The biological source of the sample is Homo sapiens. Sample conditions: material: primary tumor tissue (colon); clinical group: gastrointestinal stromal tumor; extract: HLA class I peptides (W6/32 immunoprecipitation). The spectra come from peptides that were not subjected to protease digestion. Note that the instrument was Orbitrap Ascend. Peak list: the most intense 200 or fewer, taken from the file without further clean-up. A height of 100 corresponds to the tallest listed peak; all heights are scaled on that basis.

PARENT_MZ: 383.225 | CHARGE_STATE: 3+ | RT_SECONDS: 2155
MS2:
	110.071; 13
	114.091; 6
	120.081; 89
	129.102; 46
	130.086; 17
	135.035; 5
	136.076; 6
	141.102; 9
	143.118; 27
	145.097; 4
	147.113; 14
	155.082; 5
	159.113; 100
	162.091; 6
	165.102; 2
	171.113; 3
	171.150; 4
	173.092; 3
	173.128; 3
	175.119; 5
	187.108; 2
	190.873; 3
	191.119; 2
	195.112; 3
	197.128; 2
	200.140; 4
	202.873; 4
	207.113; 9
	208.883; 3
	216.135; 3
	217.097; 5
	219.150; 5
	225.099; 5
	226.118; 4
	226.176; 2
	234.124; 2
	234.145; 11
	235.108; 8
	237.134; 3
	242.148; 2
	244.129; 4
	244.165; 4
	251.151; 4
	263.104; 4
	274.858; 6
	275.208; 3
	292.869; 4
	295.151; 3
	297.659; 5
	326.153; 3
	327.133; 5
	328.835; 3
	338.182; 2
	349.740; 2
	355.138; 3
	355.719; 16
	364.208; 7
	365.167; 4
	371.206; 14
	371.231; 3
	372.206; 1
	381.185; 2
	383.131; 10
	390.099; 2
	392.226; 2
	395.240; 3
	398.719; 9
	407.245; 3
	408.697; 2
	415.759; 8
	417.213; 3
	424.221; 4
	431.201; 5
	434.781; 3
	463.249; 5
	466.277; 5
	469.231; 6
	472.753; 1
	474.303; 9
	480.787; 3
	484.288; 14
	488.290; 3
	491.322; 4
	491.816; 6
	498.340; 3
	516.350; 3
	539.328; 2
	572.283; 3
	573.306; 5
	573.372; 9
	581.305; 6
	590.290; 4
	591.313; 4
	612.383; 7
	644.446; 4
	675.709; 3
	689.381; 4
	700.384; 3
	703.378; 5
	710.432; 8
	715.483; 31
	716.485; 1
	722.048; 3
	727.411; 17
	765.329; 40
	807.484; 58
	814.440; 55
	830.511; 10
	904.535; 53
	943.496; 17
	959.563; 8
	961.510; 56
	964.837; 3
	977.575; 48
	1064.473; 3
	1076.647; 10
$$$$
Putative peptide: ATAPPHVTVVR
ID confidence: confident
Also possible: none
Mods: none | Formula: C51H86N16O14 | Bond coverage: 7 of 10 | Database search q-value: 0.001 | Precursor neutral mass: 1146.653 Da
Peak identities: [(807.48, "y7"), (904.54, "y8"), (355.72, "y6^2"), (110.07, "imm. H"), (474.30, "y4"), (573.37, "y5"), (710.43, "y6"), (155.08, "b2-H2O"), (175.12, "y1"), (226.12, "b3-H2O"), (145.10, "a2"), (244.13, "b3"), (395.24, "y7-H2O^2"), (488.29, "y9^2"), (173.09, "b2"), (216.14, "a3")]
Likely also present: SVFSDKLHSK, 3+, precursor 383.21. Ions: y1 147.11, b2 187.11, y2 234.15, y3 371.21, y4 484.29, y5 612.38, y6 727.41, y7 814.44, y8 961.51